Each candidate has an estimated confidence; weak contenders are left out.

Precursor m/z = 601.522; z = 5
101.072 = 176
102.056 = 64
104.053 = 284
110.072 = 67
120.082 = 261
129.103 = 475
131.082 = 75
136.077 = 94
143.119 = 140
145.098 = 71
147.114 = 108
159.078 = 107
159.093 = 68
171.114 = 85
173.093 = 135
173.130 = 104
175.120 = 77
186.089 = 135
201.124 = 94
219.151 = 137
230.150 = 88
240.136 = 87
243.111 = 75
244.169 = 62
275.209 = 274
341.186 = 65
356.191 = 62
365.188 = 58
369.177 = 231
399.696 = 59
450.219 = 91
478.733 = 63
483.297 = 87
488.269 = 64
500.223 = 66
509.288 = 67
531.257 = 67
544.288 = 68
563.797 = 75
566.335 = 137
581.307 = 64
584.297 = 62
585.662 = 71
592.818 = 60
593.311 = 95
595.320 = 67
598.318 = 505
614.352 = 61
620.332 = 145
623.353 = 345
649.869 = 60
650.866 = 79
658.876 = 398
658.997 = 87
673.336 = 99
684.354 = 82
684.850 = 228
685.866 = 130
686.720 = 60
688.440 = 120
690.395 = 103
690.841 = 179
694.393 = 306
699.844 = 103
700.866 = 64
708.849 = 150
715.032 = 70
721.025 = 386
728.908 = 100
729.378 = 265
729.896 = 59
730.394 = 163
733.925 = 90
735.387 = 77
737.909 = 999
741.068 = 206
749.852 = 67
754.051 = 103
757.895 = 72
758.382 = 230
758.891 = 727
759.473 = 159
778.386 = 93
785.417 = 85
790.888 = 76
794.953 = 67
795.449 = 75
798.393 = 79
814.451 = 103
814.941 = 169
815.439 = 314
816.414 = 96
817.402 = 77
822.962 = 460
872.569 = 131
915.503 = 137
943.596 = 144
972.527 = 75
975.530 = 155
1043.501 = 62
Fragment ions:
y(1) +K	147.114
y(2) +K	275.209
y(6)	688.440
y(7) +A	759.473
y(8) +L	872.569
y(9) +A	943.596
y(11)^2 +GM	566.335
y(12)^2 +N	623.353
y(13)^2 +A	658.876
y(14)^2 +A	694.393
y(15)^2 +S	737.909
y(17)^2 +GL	822.962
y(19)^2 +GQ	915.503
b(2) +KT	230.150
b(5) +PGV	483.297
b(6) +D	598.318
b(7)^2 +M	365.188
b(11)^2	531.257
b(15)^2	708.849
y(1)-H2O	129.103
y(12)-H2O^2	614.352
y(13)-H2O^2	649.869
y(15)-H2O^2	728.908
y(17)-NH3^2	814.451
b(8)-H2O	798.393
b(8)-H2O^2	399.696
b(9)-H2O^2	450.219
b(10)-H2O^2	478.733
b(11)-H2O	1043.501
b(15)-H2O^2	699.844
TG-CO internal	131.082
LG-CO internal	143.119
TG internal	159.078
LG internal	171.114
SL-CO internal	173.130
GQ internal	186.089
SL internal	201.124
GQG internal	243.111
PGVD internal	369.177
PGVDM internal	500.223
Q immonium	101.072
M immonium	104.053
Likeliest peptide: KTPGVDMSTGSLGQGLSAANGMALAGKLDKK 0.99
Bond coverage: 19 of 30 | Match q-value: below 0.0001 | Organism: Acididesulfobacillus acetoxydans | Measured neutral mass: 3002.574 Da | Order not shown by the fragments: K1-T2, P3-V5, S8-S11, G13-Q14, G21-M22, G26-D29

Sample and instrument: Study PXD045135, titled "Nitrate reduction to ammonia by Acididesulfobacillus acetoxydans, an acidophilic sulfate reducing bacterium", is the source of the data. This sample is of Acididesulfobacillus acetoxydans origin. Digestion protease: trypsin. Data were collected with HCD fragmentation on Orbitrap Exploris 480.